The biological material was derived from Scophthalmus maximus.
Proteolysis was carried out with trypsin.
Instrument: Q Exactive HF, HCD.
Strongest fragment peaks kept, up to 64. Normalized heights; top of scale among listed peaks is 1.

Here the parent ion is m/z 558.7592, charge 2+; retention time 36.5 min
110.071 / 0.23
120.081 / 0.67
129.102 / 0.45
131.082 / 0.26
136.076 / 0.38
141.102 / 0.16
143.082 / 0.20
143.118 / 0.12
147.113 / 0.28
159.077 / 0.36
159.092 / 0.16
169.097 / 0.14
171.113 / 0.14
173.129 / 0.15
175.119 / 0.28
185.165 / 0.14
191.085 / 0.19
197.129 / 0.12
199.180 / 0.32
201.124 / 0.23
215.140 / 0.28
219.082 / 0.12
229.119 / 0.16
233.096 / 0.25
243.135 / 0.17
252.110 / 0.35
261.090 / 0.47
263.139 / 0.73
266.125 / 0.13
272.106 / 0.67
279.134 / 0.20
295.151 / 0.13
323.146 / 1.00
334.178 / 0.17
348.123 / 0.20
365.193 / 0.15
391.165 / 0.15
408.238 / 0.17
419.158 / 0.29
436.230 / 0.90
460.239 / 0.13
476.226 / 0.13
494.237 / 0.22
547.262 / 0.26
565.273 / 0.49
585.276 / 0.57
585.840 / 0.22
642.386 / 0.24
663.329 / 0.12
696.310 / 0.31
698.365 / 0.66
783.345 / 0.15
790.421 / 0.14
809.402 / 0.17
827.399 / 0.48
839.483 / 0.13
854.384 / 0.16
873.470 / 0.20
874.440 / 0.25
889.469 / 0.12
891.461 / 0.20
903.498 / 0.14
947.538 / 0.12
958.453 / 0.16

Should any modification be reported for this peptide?
No, none to report.

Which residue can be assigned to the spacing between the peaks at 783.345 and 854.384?
For a gap of 71.039, the match is alanine (A), with residue mass 71.037.

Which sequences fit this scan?
ASMELGGHAPF [99%]

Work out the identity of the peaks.
immonium H = 110.07 | immonium F = 120.08 | a2 = 131.08 | b2 = 159.08 | GGH internal = 252.11 | y2 = 263.14 | GHA internal = 266.13 | b3-H2O = 272.11 | GGHA internal = 323.15 | y3 = 334.18 | SME internal = 348.12 | LGGH internal = 365.19 | a4 = 391.17 | b4 = 419.16 | b10++ = 476.23 | y6 = 585.28 | y7 = 698.37 | b8 = 783.35 | y8-H2O = 809.40 | y8 = 827.40 | b9 = 854.38 | y9 = 958.45

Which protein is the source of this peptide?
Succinate-semialdehyde dehydrogenase (A0A8D3CHA8), residues 282 to 292; number of other genes with the same peptide: 4.

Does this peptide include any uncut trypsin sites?
Missed sites: 0.

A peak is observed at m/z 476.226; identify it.
The peak at m/z 476.226 comes from b10++, that is, the first 10 residues (ASMELGGHAP), charge 2+.